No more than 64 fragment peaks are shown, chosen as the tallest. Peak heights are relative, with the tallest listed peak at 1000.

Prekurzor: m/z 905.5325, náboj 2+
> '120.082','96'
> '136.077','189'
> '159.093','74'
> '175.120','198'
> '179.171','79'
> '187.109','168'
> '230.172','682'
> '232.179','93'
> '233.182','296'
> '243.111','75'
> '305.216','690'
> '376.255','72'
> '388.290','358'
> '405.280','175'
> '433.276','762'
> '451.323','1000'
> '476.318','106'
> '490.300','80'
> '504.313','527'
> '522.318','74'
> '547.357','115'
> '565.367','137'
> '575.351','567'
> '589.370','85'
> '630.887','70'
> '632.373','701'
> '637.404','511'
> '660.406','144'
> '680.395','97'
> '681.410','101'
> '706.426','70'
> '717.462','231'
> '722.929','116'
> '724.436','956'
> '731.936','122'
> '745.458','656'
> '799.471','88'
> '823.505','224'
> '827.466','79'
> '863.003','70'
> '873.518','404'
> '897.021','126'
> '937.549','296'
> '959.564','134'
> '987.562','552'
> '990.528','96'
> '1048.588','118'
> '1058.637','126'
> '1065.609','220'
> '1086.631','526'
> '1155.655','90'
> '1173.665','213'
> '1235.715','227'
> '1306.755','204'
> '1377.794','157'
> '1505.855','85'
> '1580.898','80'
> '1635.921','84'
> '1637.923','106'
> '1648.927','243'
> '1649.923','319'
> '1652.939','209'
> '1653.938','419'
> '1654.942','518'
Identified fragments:
ion	m/z
y1 +K[+304.2071]	451.323
y2 +W	637.404
y3 +S	724.436
y4 +V	823.505
y5 +N	937.549
y6 +Q	1065.609
y8 +GI	1235.715
y9 +A	1306.755
y10 +A	1377.794
b1 +[+304.2071]-Q	433.276
b2 +A	504.313
b3 +A	575.351
b4 +G	632.373
b5 +I	745.458
b6 +Q	873.518
b7 +N	987.562
b8 +V	1086.631
b9 +S	1173.665
y3-H2O	706.426
y6-NH3	1048.588
y10-H2O 2+	680.395
b9-H2O	1155.655
a1	405.280
a2	476.318
a3	547.357
a5	717.462
a7	959.564
a8	1058.637
prec-NH3 2+	897.021
VS internal	187.109
QN internal	243.111
immonium W	159.093
whole tag	305.216
Best match: [+304.2071]-QAAGIQNVSWK[+304.2071], 0.99
PTMs: a TMTpro tag on the N-terminus and a TMTpro tag on K11; Formula: C69[13C]14H134N18[15N]4O22; Explained intensity: 67%; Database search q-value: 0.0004; Source protein: Ubiquinone biosynthesis monooxygenase COQ6, mitochondrial (Coq6, Q8R1S0); Residues: 224-234; Organism: Mus musculus; Stretches of unproven order: none

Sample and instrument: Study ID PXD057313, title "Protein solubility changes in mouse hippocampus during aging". The sample was obtained from Mus musculus. Sample conditions: run type: fraction series; material: hippocampus; fraction: 7. The sample was digested using trypsin. The instrument was Orbitrap Exploris 480, and the fragmentation method was HCD.